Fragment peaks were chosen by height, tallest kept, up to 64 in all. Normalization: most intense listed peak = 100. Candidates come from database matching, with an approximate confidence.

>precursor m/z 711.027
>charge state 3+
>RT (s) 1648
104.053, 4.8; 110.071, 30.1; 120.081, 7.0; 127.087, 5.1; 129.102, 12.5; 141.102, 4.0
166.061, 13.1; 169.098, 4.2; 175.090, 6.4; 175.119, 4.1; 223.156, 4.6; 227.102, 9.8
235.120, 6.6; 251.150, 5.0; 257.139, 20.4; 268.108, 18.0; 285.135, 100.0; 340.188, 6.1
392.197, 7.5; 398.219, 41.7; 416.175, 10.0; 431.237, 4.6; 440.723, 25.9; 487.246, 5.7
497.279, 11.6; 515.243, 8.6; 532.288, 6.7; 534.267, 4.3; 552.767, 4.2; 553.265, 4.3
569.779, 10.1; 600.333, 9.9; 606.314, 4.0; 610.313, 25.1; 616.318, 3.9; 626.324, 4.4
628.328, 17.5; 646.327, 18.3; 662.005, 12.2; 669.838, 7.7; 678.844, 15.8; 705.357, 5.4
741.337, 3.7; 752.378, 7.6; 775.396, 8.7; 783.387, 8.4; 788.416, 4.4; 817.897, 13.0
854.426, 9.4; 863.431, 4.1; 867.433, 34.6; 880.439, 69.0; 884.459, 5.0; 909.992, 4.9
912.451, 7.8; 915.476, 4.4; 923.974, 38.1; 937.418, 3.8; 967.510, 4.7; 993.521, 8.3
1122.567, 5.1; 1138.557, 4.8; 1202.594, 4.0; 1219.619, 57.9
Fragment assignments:
m/z 104.053: imm M
m/z 110.071: imm H
m/z 120.081: imm F
m/z 175.119: y1
m/z 223.156: int HI-CO
m/z 227.102: int PE
m/z 235.120: int HP
m/z 251.150: int HI
m/z 257.139: a2
m/z 285.135: b2
m/z 340.188: int PEI
m/z 392.197: y8^2
m/z 398.219: b3
m/z 416.175: int MFH
m/z 431.237: y5
m/z 440.723: y9^2
m/z 515.243: int VMFH
m/z 532.288: y6
m/z 569.779: b9^2
m/z 600.333: a5
m/z 610.313: y12^2
m/z 616.318: y17^3
m/z 626.324: b10^2
m/z 628.328: b5
m/z 646.327: y7
m/z 662.005: y18^3
m/z 669.838: y13-H2O^2
m/z 678.844: y13^2
m/z 705.357: p-NH3^3
m/z 752.378: y14^2
m/z 775.396: b6
m/z 783.387: y8
m/z 817.897: y15^2
m/z 867.433: y16^2
m/z 880.439: y9
m/z 884.459: a7
m/z 912.451: b7
m/z 923.974: y17^2
m/z 993.521: y10
m/z 1122.567: y11
m/z 1138.557: b9
m/z 1202.594: y12-NH3
m/z 1219.619: y12
Assignment: FHIVMFHPEIPHNTGAAGR [secure, 99%]
Intensity explained: 84%
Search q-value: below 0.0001
Source protein: Putative tRNA (cytidine(34)-2'-O)-methyltransferase (Amuc_1574, B2ULK7)
Protein positions: 5-23
Protein's organism: Akkermansia muciniphila
Order taken from the database: G15-G18

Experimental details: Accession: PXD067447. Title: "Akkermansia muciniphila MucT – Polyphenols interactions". Source species: Akkermansia muciniphila ATCC BAA-835. Sample details: strain: MucT (ATCC BAA-835); material: cells; medium: basal medium; treatment: vehicle control; time: 12 h. Digestion of the proteins employed trypsin. Peptides were fragmented with HCD and the spectra were recorded on Orbitrap Exploris 480.